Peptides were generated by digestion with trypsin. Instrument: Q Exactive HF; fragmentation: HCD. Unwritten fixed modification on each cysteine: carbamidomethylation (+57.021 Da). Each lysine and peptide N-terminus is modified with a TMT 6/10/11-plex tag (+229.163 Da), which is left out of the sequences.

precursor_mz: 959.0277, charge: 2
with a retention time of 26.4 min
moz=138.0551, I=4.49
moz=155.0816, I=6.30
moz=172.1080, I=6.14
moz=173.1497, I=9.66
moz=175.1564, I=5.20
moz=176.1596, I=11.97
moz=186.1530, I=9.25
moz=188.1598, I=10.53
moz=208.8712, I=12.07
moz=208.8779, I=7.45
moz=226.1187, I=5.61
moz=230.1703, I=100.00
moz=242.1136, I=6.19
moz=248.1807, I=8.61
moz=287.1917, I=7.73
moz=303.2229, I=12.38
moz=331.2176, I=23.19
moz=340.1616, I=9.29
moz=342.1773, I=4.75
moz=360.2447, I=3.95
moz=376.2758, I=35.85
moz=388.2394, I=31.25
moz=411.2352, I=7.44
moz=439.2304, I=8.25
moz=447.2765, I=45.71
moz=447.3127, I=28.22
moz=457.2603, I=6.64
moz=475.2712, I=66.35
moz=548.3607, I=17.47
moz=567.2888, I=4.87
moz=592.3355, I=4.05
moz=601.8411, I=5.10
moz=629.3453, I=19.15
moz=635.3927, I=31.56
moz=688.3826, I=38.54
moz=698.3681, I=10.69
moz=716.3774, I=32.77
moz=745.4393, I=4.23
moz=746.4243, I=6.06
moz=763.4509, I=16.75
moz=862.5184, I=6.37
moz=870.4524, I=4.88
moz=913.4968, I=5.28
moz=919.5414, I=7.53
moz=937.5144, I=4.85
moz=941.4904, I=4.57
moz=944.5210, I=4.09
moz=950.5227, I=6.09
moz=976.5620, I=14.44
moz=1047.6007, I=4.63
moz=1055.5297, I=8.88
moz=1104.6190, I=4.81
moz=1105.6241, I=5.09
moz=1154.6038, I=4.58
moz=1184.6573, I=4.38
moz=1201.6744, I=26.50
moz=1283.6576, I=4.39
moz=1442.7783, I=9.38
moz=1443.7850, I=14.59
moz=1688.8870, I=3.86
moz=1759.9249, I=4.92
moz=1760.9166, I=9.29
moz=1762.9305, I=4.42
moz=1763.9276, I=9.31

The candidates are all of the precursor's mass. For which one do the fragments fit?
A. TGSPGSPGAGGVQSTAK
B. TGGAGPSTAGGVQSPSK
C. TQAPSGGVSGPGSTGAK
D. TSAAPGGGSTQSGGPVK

A fits best.

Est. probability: 0.99
Interpreted peaks:
230.1703 → tag ion
475.2712 → b3
447.2765 → a3
688.3826 → a6
376.2758 → y1
716.3774 → b6
635.3927 → y4
388.2394 → b2
447.3127 → y2
1201.6744 → y11
331.2176 → b1
629.3453 → b5
548.3607 → y3
763.4509 → y5
1443.7850 → y14 isotope
976.5620 → y8
303.2229 → a1
698.3681 → b6-H2O
1442.7783 → y14
340.1616 → internal PGAGG
1055.5297 → b11
439.2304 → internal PGAGGV
919.5414 → y7
457.2603 → b3-H2O
862.5184 → y6
155.0816 → internal PG
242.1136 → internal GSP
746.4243 → y5-NH3
226.1187 → internal PGA
913.4968 → a9
1105.6241 → y10 isotope
870.4524 → b8
1104.6190 → y10
342.1773 → internal GGVQ
1047.6007 → y9
1154.6038 → b12
941.4904 → b9
1184.6573 → y11-NH3
745.4393 → y5-H2O
592.3355 → y11-H2O 2+
360.2447 → a2